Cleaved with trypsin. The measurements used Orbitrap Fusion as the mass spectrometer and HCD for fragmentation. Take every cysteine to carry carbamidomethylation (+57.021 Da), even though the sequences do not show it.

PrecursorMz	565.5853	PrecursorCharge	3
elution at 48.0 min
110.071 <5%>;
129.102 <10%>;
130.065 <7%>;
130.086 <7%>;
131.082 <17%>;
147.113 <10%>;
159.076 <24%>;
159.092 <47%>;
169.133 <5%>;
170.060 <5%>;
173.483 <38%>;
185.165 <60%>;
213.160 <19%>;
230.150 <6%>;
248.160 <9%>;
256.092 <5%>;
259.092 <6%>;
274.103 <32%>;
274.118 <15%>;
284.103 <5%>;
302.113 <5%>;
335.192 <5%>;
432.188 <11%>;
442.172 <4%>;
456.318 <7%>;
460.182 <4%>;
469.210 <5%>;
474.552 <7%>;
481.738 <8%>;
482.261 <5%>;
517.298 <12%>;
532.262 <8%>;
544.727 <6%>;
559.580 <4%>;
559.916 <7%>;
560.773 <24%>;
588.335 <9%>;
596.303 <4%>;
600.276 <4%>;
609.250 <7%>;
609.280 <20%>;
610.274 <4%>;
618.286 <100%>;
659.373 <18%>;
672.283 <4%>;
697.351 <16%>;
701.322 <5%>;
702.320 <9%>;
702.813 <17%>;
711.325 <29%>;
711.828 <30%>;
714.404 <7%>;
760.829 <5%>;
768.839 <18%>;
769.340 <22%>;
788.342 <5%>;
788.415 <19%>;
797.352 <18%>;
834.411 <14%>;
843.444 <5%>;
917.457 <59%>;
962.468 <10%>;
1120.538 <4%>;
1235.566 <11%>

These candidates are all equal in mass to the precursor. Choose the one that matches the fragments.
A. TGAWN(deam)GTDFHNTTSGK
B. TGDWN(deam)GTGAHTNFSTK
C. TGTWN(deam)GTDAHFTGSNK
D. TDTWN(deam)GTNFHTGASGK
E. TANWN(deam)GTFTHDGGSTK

Chosen: B (TGDWN(deam)GTGAHTNFSTK).

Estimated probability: 99%
Explained peaks: 618.286 y12++; 274.103 b3; 711.828 y13++ M+1; 711.325 y13++; 560.773 y11++; 159.076 b2; 769.340 y14++ M+1; 609.280 y12-H2O++; 797.352 y15++; 768.839 y14++; 702.813 y13-NH3++; 131.082 a2; 697.351 y6; 274.118 int. DW-CO; 834.411 y7; 432.188 a4; 1235.566 y12; 962.468 y9; 129.102 y1-H2O; 147.113 y1; 702.320 y13-H2O++; 248.160 y2; 532.262 y10++; 481.738 y9++; 130.086 y1-NH3; 474.552 y13+++; 559.916 prec-H2O+++ M+1; 230.150 y2-H2O; 256.092 b3-H2O; 110.071 H immonium; 335.192 y3; 302.113 int. DW; 482.261 y4; 788.342 y15-H2O++; 460.182 b4; 596.303 y5; 559.580 prec-H2O+++; 1120.538 y11; 442.172 b4-H2O